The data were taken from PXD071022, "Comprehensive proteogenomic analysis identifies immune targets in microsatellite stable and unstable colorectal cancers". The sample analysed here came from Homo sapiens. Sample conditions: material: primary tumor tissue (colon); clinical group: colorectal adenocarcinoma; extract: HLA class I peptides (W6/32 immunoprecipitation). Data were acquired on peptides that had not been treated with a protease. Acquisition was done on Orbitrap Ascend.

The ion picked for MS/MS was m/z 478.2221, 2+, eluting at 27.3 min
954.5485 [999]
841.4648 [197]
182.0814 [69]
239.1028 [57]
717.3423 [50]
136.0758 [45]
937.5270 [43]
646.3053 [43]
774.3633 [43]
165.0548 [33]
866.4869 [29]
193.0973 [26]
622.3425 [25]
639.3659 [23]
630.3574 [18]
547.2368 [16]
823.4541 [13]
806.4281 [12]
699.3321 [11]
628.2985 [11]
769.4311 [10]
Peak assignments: {"y1": 182.0814, "y2": 239.1028, "b5": 547.2368, "b6": 646.3053, "b7": 717.3423, "b8": 774.3633, "b6-H2O": 628.2985, "b7-H2O": 699.3321, "Imm-Y": 136.0758}
What it could be:
#1 KSDSEVAGY 0.99
Mods: none
Theoretical neutral mass: 954.4294 Da
Explained intensity: 19%
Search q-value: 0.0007
Protein: Probable serine carboxypeptidase CPVL (CPVL, Q9H3G5)
Protein positions: 423-431